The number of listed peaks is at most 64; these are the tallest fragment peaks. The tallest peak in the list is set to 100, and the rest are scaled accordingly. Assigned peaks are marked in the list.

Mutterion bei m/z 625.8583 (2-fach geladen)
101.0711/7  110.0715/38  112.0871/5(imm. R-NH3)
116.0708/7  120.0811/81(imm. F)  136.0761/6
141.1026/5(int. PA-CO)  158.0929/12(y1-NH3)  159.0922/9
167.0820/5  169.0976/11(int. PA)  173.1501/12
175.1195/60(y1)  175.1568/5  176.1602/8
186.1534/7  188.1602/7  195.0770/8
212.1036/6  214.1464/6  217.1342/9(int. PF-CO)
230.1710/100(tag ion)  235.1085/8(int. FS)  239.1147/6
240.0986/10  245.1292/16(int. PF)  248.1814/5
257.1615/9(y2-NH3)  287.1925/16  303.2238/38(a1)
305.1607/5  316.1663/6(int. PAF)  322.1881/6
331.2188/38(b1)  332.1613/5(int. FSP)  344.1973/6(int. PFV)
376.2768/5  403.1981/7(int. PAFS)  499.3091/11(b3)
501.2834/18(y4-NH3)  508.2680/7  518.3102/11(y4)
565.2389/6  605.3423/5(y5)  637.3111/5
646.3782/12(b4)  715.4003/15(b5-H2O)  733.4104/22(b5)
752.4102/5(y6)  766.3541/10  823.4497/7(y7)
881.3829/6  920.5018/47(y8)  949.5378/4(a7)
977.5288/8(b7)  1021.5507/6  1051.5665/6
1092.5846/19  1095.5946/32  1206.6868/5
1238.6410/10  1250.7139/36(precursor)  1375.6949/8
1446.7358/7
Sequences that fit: {"[TMT6plex]-TPAFSPFVR": "99%"}
Modified residues: a TMT 6/10/11-plex tag on the N-terminus; Monoisotopic mass: 1249.7022 Da; Precursor mass error: -0.1 ppm; Intensity explained: 67%; Cleavages seen: 7 of 8; Organism: Homo sapiens; Measured neutral mass: 1249.702 Da; Residues whose order the peaks leave open: P6-F7

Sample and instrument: Organism: Homo sapiens. Experimental condition: strain: iPSC line with NKX2-1 GFP and SFTPC tdTomato reporters; material: iPSC-derived alveolar epithelial type 2 cells; genotype: doxycycline-inducible KRAS G12D in AAVS1; extract: whole proteome; tmt mix: doxycycline vs vehicle. Protein cleavage by trypsin. Data were collected on Q Exactive HF-X. Fragment peaks have been charge-reduced to 1+ wherever their charge could be determined.